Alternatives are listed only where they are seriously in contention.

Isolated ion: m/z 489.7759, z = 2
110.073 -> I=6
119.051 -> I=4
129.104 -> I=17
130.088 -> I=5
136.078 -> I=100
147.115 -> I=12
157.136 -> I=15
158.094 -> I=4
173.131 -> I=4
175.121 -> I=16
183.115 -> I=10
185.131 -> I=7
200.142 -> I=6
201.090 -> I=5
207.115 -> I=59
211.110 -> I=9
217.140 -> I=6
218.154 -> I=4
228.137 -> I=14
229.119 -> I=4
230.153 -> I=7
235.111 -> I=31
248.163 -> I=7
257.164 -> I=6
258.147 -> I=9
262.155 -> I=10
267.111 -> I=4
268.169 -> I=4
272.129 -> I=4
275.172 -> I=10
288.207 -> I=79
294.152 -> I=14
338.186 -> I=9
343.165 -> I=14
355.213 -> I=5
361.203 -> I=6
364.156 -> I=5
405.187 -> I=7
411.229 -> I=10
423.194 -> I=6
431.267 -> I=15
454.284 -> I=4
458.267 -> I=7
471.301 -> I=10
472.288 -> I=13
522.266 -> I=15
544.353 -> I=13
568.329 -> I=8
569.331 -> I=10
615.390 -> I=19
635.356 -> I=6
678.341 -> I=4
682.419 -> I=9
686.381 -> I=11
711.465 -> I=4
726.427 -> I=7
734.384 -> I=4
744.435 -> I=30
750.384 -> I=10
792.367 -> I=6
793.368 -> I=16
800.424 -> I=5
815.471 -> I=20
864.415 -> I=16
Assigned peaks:
m/z 129.104: y1-H2O+
m/z 130.088: y1-NH3+
m/z 136.078: immonium Y
m/z 147.115: y1+
m/z 157.136: internal-AL-CO
m/z 185.131: internal-AL
m/z 201.090: internal-AE
m/z 207.115: a2+
m/z 235.111: b2+
m/z 257.164: y2-H2O+
m/z 258.147: y2-NH3+
m/z 272.129: internal-AEA
m/z 275.172: y2+
m/z 364.156: b3+
m/z 431.267: y4+
m/z 544.353: y5+
m/z 615.390: y6+
m/z 726.427: y7-H2O+
m/z 744.435: y7+
m/z 815.471: y8+
Interpretation: YAEALGVQK [90%]
Molecular formula: C44H71N11O14 | Theoretical neutral mass: 977.5182 Da | Precursor error: +19.4 ppm | Explained intensity: 48% | Backbone bonds with an ion: 7 of 8 | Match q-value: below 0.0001 | Measured neutral mass: 977.537 Da
Likely co-fragmented peptide: LNDIVEM(+15.99)K/2 at m/z 489.26, with b2+ 228.137, y2+ 294.152, b3+ 343.165, y3+ 423.194, y4+ 522.266, y5+ 635.356, y6+ 750.384

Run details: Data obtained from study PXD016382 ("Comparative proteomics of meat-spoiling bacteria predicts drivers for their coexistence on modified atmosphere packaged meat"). The digestion used trypsin. Instrument: Q Exactive HF-X, HCD.